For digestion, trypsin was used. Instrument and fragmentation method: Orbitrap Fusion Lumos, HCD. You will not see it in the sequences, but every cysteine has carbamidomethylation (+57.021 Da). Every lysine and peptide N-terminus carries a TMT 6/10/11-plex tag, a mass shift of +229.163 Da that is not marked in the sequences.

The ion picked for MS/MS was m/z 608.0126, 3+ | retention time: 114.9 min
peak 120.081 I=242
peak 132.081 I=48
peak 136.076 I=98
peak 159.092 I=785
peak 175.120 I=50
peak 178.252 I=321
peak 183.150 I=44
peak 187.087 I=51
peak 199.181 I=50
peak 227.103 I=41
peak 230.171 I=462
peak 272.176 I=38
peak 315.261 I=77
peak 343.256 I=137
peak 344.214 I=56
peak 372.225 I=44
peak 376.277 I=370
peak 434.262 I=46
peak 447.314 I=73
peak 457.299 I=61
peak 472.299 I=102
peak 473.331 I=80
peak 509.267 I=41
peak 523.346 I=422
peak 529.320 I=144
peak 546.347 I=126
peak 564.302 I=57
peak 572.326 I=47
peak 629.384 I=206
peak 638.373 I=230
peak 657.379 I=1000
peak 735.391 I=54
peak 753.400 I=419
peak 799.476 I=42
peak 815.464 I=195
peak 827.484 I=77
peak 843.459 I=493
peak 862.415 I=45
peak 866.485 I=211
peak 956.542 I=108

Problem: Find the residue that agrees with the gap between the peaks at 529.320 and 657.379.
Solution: Gap of 128.059 observed, consistent with residue mass 128.059 for glutamine (Q).

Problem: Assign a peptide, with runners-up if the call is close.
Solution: IEGQWLIDDFK 0.99

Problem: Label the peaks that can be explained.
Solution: imm F = 120.081, imm W = 159.092, intact tag = 230.171, a1 = 315.261, b1 = 343.256, y1 = 376.277, b2 = 472.299, y2 = 523.346, b3 = 529.320, a4 = 629.384, y3 = 638.373, b4 = 657.379, y4-H2O = 735.391, y4 = 753.400, a5 = 815.464, b5 = 843.459, y5 = 866.485, b6 = 956.542

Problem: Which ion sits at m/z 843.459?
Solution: The ion observed at m/z 843.459 is b5. It represents the first 5 residues (IEGQW), charge 1+.

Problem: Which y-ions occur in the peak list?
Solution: y1, y2, y3, y4 and y5.

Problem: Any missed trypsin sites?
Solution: No missed sites.